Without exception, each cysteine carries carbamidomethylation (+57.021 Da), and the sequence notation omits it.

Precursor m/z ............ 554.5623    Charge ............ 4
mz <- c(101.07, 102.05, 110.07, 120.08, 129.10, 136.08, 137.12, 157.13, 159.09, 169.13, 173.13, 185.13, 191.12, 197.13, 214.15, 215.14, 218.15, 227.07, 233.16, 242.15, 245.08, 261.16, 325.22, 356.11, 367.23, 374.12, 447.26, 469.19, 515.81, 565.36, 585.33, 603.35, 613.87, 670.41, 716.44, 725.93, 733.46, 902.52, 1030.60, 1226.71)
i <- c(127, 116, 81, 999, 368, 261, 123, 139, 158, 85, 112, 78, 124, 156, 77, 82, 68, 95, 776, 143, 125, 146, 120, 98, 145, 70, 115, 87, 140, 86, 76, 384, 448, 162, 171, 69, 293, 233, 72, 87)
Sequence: FIEDELQIPVKWIGVGKSR with an M+1 precursor, probability 0.90
PTMs: none | Formula: C103H164N26O28 | Calculated mass: 2213.2208 Da | Matched intensity: 69% | Bonds covered: 8 of 18 | Species: Homo sapiens | Neutral mass: 2214.220 Da (M+1 peak) | Residues the ladder does not order: F1-I2, E3-Q7, P9-V10, G14-V15, G16-R19
Identified fragments: imm. Q at 101.07, imm. E at 102.05, imm. F at 120.08, imm. W at 159.09, int PV-CO at 169.13, int PV at 197.13, int LQ-CO at 214.15, int ED-H2O at 227.07, a(2) at 233.16, int LQ at 242.15, int ED at 245.08, b(2) at 261.16, int PVK at 325.22, int EDE-H2O at 356.11, int EDE at 374.12, y(4) at 447.26, y(9)++ at 515.81, y(6) at 603.35, y(11)++ at 613.87, y(12)++ at 670.41, y(7) at 716.44, y(8) at 902.52, y(9) at 1030.60

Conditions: Organism of origin: Homo sapiens. Sample details: material: cell lysate; method: SILAC, Q Exactive; silac pair: MCF-10A vs MCF-7. The peptides result from digestion with trypsin. Fragmentation used: HCD.